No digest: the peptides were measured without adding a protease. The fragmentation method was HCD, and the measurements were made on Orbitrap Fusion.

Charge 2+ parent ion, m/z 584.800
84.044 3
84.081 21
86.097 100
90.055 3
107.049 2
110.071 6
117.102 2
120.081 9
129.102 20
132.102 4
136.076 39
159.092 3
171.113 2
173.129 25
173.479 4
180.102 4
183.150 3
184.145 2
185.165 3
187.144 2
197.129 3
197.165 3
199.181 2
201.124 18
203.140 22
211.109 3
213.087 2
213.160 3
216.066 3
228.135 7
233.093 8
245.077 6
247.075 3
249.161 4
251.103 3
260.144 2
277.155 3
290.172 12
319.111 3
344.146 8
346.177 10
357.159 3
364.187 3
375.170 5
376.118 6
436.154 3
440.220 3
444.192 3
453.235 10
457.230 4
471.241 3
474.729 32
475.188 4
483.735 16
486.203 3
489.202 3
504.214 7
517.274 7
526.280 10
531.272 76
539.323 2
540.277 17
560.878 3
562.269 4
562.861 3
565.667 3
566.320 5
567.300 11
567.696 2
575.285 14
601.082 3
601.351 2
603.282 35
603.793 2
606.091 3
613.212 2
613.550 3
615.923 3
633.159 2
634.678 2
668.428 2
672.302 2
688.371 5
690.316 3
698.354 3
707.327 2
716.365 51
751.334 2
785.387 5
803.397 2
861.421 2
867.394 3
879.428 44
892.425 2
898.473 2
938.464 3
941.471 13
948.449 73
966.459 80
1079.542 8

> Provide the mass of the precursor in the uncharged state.
A neutral mass of 1167.585 Da follows from (m/z − 1.00728) × 2.

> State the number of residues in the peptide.
Number of residues: 10.

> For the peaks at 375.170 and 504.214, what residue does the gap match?
The two peaks differ by 129.044; this matches glutamate (E), residue mass 129.043.

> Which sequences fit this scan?
KMDEVLYSIA, very strong

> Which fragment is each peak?
84.044 = imm. E-H2O, 84.081 = imm. K-NH3, 86.097 = imm. L/I, 90.055 = y1, 136.076 = imm. Y, 173.129 = SI-CO internal, 185.165 = VL-CO internal, 201.124 = SI internal, 203.140 = y2, 213.160 = VL internal, 233.093 = YS-H2O internal, 245.077 = DE internal, 247.075 = MD internal, 249.161 = LY-CO internal, 251.103 = YS internal, 260.144 = b2, 277.155 = LY internal, 290.172 = y3, 344.146 = DEV internal, 346.177 = LYS-H2O internal, 357.159 = b3-H2O, 364.187 = LYS internal, 375.170 = b3, 376.118 = MDE internal, 440.220 = b7++, 453.235 = y4, 457.230 = DEVL internal, 474.729 = b8-H2O++, 475.188 = MDEV internal, 483.735 = b8++, 486.203 = b4-H2O, 504.214 = b4, 531.272 = b9-H2O++, 540.277 = b9++, 566.320 = y5, 575.285 = a5, 603.282 = b5, 688.371 = a6, 698.354 = b6-H2O, 716.365 = b6, 861.421 = b7-H2O, 879.428 = b7, 938.464 = a8, 948.449 = b8-H2O, 966.459 = b8, 1079.542 = b9

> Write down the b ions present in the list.
b2, b3, b4, b5, b6, b7, b8 and b9.